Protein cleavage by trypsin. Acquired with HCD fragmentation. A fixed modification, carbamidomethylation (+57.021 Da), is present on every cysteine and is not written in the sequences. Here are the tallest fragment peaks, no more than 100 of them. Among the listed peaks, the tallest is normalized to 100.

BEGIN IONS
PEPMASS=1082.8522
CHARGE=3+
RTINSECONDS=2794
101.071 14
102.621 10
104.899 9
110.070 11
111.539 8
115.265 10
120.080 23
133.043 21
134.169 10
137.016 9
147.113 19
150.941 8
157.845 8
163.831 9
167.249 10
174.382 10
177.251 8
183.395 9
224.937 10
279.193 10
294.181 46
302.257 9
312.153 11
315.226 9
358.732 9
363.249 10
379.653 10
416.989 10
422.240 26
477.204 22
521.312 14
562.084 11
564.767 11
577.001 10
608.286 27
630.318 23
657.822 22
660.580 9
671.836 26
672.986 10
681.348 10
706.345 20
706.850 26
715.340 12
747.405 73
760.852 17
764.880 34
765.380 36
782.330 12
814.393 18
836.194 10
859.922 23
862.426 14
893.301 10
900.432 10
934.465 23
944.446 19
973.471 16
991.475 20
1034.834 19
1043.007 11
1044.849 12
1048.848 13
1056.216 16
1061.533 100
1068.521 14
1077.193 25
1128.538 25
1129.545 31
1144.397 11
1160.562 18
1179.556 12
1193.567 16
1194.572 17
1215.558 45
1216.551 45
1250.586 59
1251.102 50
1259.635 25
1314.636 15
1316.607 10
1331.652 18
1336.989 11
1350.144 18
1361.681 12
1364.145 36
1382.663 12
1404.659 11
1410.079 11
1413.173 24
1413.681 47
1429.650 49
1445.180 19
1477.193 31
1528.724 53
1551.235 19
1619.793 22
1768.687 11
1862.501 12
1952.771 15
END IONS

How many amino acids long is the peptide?
Its length is 28 residues.

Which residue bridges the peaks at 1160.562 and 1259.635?
Subtraction gives 99.073, which matches the residue mass of valine (V) (99.068).

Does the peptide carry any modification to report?
Yes, this peptide carries oxidation on M4.

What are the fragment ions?
  1061.533 precursor-CH4SO^3
  747.405 y6
  1250.586 b22^2
  1528.724 y13
  1429.650 y12
  1413.681 b25^2 13C
  294.181 y2
  1215.558 y10
  765.380 y13^2 13C
  764.880 y13^2
  1129.545 y9 13C
  1477.193 b26^2
  608.286 y10^2
  422.240 y3
  671.836 b12-H2O^2
  1259.635 b11
  1128.538 y9
  1077.193 precursor-NH3^3
  1413.173 b25^2
  630.318 b11^2
  120.080 F immonium
  859.922 b15^2
  934.465 b8
  657.822 y11^2
  477.204 b4
  1619.793 b14
  133.043 C(cam) immonium
  991.475 y8
  147.113 y1
  814.393 y14^2
  1160.562 b10
  760.852 b13^2
  973.471 y8-H2O
  1314.636 y11
  862.426 y7
  521.312 y4
  101.071 Q immonium
  715.340 y12^2
  1404.659 b25-NH3^2
  312.153 b3-H2O
  110.070 H immonium
  564.767 y9^2

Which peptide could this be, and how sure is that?
DTLM[Oxidation]ISRTPEVTCVVVDVSHEDPEVQFK
P(correct): 90%

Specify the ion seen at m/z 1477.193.
The peak at m/z 1477.193 belongs to b26^2, i.e. the first 26 residues (DTLMISRTPEVTCVVVDVSHEDPEVQ), charge 2+.